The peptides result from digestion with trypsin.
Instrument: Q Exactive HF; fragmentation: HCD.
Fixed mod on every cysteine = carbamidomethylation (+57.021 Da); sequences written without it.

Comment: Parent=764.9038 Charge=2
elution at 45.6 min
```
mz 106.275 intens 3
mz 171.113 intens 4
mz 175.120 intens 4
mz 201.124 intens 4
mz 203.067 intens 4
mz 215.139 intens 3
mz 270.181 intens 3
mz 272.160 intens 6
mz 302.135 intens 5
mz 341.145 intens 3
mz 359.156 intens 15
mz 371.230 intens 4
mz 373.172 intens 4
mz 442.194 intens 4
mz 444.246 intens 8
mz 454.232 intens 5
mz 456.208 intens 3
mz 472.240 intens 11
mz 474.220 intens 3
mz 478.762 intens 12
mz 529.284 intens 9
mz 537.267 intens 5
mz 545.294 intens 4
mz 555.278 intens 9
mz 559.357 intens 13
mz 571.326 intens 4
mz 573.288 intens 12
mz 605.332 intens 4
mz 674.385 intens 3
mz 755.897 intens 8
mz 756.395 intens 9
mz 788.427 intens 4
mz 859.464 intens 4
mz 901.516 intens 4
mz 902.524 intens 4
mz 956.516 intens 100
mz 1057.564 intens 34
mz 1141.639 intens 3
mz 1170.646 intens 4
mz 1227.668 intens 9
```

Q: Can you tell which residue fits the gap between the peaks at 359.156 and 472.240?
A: With a residue mass of 113.084, leucine or isoleucine (L/I) matches the gap of 113.084.

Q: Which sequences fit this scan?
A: SDVGLTPANDGTIIR (very strong)

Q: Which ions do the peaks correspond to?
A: 171.113 GL internal, 175.120 y1, 203.067 b2, 215.139 LT internal, 270.181 VGL internal, 272.160 GLT internal, 302.135 b3, 341.145 b4-H2O, 359.156 b4, 371.230 VGLT internal, 444.246 a5, 454.232 b5-H2O, 472.240 b5, 478.762 y9²⁺, 529.284 y10²⁺, 545.294 a6, 555.278 b6-H2O, 559.357 y5, 573.288 b6, 605.332 y12-H2O²⁺, 674.385 y6, 755.897 parent-H2O²⁺, 756.395 parent-NH3²⁺, 788.427 y7, 859.464 y8, 956.516 y9, 1057.564 y10, 1170.646 y11, 1227.668 y12

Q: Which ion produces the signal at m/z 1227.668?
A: m/z 1227.668 = y12; the last 12 residues (GLTPANDGTIIR), charge 1+.